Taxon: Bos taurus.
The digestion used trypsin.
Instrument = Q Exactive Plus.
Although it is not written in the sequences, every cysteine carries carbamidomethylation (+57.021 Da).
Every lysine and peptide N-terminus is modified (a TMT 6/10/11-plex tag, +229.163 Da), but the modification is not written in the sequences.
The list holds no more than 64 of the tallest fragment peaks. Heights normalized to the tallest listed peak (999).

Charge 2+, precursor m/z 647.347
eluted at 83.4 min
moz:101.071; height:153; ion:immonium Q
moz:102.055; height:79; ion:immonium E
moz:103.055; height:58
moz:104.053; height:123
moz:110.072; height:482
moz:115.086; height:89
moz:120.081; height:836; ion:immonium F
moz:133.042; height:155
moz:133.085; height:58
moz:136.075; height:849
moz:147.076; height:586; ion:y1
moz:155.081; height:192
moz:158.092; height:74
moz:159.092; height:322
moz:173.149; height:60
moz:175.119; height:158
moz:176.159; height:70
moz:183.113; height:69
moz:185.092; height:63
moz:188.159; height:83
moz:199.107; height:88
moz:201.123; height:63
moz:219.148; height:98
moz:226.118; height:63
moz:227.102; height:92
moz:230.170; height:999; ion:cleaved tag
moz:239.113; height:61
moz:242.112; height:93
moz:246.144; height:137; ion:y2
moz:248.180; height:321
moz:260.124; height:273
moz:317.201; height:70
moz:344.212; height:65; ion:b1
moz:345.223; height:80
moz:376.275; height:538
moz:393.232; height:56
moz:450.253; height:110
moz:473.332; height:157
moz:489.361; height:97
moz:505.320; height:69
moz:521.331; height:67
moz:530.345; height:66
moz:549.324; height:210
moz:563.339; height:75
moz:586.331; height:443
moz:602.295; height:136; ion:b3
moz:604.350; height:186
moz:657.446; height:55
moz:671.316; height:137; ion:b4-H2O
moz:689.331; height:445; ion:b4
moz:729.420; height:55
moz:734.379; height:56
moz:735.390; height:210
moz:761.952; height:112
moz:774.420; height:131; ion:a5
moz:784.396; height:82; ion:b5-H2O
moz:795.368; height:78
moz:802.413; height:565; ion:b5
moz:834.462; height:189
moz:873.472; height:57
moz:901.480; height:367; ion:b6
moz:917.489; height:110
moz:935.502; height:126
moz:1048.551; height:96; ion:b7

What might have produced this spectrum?
NEESLVFVQ (confidence 0.99)

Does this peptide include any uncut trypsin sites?
Zero.

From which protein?
Alpha-2-macroglobulin (A2M, Q7SIH1), residues 124 to 132.

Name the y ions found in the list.
y1 and y2.